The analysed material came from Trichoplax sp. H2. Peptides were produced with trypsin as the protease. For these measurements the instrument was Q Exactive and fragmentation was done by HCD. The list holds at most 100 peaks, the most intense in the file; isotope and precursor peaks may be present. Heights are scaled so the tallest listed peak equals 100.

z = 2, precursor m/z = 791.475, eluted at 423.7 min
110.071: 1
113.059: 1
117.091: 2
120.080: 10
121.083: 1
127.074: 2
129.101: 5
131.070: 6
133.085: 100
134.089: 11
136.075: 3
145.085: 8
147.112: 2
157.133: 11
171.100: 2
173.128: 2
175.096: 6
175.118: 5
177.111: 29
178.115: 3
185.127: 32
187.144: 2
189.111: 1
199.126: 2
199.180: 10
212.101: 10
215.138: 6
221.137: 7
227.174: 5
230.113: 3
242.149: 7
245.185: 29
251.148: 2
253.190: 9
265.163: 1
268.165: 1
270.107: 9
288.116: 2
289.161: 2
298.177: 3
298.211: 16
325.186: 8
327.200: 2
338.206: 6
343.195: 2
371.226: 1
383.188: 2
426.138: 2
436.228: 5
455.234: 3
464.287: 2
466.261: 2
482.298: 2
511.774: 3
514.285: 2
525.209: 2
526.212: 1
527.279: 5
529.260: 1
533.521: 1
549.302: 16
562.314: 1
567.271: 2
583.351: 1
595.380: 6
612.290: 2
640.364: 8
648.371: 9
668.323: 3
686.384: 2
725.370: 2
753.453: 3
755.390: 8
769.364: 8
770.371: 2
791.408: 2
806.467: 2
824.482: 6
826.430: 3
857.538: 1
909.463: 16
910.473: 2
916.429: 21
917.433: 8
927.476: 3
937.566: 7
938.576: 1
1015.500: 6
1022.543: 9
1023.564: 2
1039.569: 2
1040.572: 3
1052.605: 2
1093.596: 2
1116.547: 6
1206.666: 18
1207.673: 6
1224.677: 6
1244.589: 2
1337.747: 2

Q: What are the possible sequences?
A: LALPSLTQIDATLII
Confidence: confident, 99%

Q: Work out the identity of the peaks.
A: y2 (245.185) | b2 (185.127) | b3 (298.211) | b5 (482.298) | b6 (595.380) | b8 (824.482) | b9 (937.566) | b12 (1224.677) | y2-H2O (227.174) | b5-H2O (464.287) | b8-H2O (806.467) | b12-H2O (1206.666) | a2 (157.133) | int. DAT-H2O (270.107) | int. DAT (288.116) | int. LPS (298.177) | int. LTQ-H2O (325.186) | int. LTQ (343.195) | int. PSLTQ (527.279) | int. PSLTQI (640.364) | b9 isotope (938.576) | b12-H2O isotope (1207.673)

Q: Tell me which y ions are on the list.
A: y2.

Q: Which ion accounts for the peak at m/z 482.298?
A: That peak, m/z 482.298, is b5: the first 5 residues (LALPS), charge 1+.

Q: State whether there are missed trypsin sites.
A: None present.